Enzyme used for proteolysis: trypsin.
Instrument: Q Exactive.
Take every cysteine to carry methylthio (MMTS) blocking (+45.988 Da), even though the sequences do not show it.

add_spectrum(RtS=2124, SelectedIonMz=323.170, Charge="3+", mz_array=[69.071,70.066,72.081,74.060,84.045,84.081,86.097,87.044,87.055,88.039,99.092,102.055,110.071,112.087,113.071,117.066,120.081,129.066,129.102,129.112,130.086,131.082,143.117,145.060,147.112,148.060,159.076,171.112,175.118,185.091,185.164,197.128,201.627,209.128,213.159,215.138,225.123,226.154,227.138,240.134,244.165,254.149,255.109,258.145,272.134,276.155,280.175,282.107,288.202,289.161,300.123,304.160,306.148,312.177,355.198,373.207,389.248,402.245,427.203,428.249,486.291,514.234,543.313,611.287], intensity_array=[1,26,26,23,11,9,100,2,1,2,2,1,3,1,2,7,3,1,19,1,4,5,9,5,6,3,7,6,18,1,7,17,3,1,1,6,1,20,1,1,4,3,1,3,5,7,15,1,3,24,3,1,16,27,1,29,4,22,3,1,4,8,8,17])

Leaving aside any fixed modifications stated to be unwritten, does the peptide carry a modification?
No, nothing to report.

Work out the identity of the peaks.
175.118 y1 +R, 312.177 y2 +H, 427.203 y3 +D, 514.234 y4 +S, 611.287 y5 +P, 306.148 y5^2, 145.060 b2 +SG, 258.145 b3 +I, 240.134 b3-18, 117.066 a2, 143.117 internal GI-28, 171.112 internal GI, 185.091 internal PS, 185.164 internal IV-28, 197.128 internal VP, 213.159 internal IV, 70.066 imm(P), 72.081 imm(V), 86.097 imm(L/I), 88.039 imm(D), 110.071 imm(H), 112.087 imm(R-17), 129.112 imm(R)

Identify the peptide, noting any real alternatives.
SGIVPSDHR [0.99]

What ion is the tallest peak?
The m/z 86.097 peak is imm(L/I), meaning the immonium ion of leucine or isoleucine.

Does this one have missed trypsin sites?
Zero missed sites.

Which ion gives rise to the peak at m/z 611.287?
Peak m/z 611.287 -> y5: the last 5 residues (PSDHR), charge 1+.